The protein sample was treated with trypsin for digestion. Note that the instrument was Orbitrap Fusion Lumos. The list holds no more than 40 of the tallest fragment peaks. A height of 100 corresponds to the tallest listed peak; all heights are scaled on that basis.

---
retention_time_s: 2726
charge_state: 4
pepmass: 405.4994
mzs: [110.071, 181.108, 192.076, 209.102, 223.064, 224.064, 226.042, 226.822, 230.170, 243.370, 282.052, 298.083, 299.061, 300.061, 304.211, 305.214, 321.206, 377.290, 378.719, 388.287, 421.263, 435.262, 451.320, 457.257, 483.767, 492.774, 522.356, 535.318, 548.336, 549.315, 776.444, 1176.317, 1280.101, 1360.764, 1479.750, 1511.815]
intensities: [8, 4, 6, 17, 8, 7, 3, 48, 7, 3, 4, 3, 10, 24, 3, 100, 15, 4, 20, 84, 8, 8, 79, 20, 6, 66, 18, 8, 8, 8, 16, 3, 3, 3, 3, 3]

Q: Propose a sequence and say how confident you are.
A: AHK[+304.2071]DLDLAK[+304.2071] 99%

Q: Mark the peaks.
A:
110.07,imm H
181.11,a2
209.10,b2
305.21,whole tag
321.21,b3++
378.72,b4++
435.26,b5++
451.32,y1
483.77,b6-H2O++
492.77,b6++
522.36,y2
549.32,b7++
776.44,int(K[+304.2071]DLD)